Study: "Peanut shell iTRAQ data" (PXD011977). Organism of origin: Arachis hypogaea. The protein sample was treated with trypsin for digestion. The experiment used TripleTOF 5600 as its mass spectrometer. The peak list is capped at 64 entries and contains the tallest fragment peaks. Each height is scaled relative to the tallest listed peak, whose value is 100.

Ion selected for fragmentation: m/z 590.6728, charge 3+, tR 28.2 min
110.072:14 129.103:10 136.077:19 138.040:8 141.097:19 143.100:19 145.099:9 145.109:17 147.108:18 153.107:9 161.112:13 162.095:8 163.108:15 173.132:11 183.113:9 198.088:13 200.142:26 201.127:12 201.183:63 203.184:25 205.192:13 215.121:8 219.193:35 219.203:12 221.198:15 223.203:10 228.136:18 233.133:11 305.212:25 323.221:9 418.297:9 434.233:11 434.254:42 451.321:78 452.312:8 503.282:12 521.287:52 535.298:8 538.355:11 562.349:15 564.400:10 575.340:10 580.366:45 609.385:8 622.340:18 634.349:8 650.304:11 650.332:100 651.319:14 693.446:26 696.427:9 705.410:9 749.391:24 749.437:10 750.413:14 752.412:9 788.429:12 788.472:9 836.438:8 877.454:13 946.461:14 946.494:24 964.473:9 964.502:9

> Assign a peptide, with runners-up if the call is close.
(itraq8)-ESEVQSLLEK(itraq8) (high)

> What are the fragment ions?
  650.332 b3
  451.321 y1
  521.287 b2
  580.366 y2
  434.254 b1
  693.446 y3
  305.212 cleaved tag
  946.494 b6-H2O
  749.391 b4
  622.340 a3
  562.349 y2-H2O
  877.454 b5
  503.282 b2-H2O
  964.502 b6